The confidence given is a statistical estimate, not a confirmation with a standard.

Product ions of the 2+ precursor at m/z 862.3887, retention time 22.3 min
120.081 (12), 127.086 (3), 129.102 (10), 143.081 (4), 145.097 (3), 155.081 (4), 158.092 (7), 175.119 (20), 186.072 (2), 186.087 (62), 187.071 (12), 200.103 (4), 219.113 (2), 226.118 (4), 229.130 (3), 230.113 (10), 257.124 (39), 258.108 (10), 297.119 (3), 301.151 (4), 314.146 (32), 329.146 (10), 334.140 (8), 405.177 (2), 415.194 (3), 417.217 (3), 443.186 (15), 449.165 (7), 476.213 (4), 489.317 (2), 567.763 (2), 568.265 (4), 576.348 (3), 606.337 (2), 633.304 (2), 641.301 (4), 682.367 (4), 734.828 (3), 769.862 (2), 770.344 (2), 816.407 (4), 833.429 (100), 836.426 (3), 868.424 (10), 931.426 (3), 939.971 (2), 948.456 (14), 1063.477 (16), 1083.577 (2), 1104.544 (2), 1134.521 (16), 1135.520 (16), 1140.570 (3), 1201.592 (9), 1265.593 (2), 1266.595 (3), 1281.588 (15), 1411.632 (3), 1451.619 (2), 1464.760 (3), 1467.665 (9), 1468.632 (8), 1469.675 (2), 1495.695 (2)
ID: [Carbamyl]-AAAGEFADDPC[Carbamidomethyl]SSVKR
Assignment confidence: very strong
Mods: carbamylation on the N-terminus and carbamidomethylation on C11
Chemical formula: C70H110N22O27S
Mass error: -0.2 ppm
Intensity explained: 78%
Cleavages seen: 11 of 15
Source protein: Catenin alpha-1 (CTNNA1, P35221)
Residues: 106-121
Species: Homo sapiens
Assignments:
| m/z | ion |
|---|---|
| 175.12 | y1 |
| 489.32 | y4 |
| 576.35 | y5 |
| 833.43 | y7 |
| 948.46 | y8 |
| 1063.48 | y9 |
| 1134.52 | y10 |
| 567.76 | y10++ |
| 1281.59 | y11 |
| 641.30 | y11++ |
| 1467.67 | y13 |
| 186.09 | b2 |
| 257.12 | b3 |
| 314.15 | b4 |
| 443.19 | b5 |
| 816.41 | y7-NH3 |
| 931.43 | y8-NH3 |
| 158.09 | a2 |
| 229.13 | a3 |
| 415.19 | a5 |
| 143.08 | internal-AA |
| 187.07 | internal-GE |
| 200.10 | internal-AAG |
| 219.11 | internal-FA |
| 258.11 | internal-AGE |
| 329.15 | internal-AAGE |
| 334.14 | internal-GEF |
| 405.18 | internal-AGEF |
| 449.17 | internal-FADD |
| 120.08 | Imm-F |
| 1135.52 | y10 M+1 |

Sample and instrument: The sample was obtained from Homo sapiens. Digest: trypsin. Fragmentation method: HCD.